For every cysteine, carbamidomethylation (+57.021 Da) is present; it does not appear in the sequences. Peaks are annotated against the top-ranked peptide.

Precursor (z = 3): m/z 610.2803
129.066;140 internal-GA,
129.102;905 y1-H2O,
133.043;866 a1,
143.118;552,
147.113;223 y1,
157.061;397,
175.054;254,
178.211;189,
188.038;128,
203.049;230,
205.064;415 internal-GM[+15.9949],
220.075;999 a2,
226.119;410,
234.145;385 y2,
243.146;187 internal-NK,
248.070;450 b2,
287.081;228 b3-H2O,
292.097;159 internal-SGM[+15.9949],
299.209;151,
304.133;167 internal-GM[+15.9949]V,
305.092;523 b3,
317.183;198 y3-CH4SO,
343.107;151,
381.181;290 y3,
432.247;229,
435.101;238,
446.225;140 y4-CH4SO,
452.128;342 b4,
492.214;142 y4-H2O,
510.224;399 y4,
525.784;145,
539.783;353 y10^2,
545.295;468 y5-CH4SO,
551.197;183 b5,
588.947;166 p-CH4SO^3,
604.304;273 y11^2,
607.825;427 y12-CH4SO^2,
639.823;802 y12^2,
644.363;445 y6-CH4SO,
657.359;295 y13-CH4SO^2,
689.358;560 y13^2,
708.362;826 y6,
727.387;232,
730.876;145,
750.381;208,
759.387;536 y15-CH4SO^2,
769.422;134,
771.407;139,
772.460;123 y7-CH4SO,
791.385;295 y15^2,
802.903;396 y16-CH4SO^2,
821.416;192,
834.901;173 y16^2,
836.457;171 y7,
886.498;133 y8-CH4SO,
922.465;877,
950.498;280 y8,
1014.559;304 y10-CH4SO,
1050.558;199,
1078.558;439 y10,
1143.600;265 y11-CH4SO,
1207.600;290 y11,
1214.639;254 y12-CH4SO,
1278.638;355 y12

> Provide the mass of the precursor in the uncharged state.
Neutral mass = 3 × (m/z − 1.00728) = 1827.819 Da.

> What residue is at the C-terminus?
Lysine [K].

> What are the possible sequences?
1. CSGM[+15.9949]VAEGANKVVEM[+15.9949]SK - 99%

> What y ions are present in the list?
y1, y2, y3, y4, y6, y7, y8, y10, y11, y12, y13, y15 and y16.

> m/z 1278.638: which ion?
At m/z 1278.638 the ion is y12, which denotes the last 12 residues (AEGANKVVEMSK), charge 1+.